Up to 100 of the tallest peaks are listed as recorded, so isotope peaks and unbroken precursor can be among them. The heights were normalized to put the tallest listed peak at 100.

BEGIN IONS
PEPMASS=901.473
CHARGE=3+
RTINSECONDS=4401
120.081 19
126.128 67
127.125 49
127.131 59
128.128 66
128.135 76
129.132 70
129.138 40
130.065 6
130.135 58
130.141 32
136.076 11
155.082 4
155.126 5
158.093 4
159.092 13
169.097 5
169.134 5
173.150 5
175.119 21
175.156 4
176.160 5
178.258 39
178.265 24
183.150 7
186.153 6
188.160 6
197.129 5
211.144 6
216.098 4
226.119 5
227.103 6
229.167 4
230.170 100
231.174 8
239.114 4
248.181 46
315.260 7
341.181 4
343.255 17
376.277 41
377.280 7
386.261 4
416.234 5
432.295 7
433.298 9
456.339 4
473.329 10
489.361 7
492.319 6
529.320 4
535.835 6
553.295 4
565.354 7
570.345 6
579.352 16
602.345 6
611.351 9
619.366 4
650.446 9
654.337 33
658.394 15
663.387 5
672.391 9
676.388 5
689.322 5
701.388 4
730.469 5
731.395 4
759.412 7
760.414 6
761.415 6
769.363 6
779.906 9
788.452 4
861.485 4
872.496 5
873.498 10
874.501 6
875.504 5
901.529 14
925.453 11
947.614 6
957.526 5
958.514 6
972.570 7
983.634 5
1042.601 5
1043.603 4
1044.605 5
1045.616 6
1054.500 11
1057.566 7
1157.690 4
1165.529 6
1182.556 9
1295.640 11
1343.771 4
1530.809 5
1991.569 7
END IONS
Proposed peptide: (+229.16)-M(+15.99)K(+229.16)EALSSWLQEGVDGFQFR
Certainty: 99%
Modifications: a TMT 6/10/11-plex tag on the N-terminus, oxidation on M1 and a TMT 6/10/11-plex tag on K2
Chemical formula: C116[13C]8H190N28[15N]2O35S
Calculated monoisotopic mass: 2701.3940 Da
Matched intensity: 58%
Neutral mass: 2701.397 Da
Order taken from the database: M1-S7, G12-V13, G15-F18
Labelled peaks: 230.170 tag ion | 128.135 reporter ion | 129.132 reporter ion | 126.128 reporter ion | 128.128 reporter ion | 127.131 reporter ion | 130.135 reporter ion | 127.125 reporter ion | 129.138 reporter ion | 654.337 y5 | 130.141 reporter ion | 175.119 y1 | 120.081 imm. F | 159.092 imm. W | 1054.500 y9 | 925.453 y8 | 1295.640 y11 | 1182.556 y10 | 611.351 b7 2+ | 231.174 tag ion isotope | 1165.529 y10-NH3 | 602.345 b7-H2O 2+ | 769.363 y6 | 958.514 b13-H2O 2+ | 983.634 b5-CH4SO | 158.093 y1-NH3 | 1157.690 b7-CH4SO | 1343.771 b8-CH4SO

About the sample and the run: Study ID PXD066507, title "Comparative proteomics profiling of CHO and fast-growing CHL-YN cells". The sample was prepared from Cricetulus griseus. Protease for the digest: trypsin. Instrument: Orbitrap Fusion Lumos (fragmentation by HCD).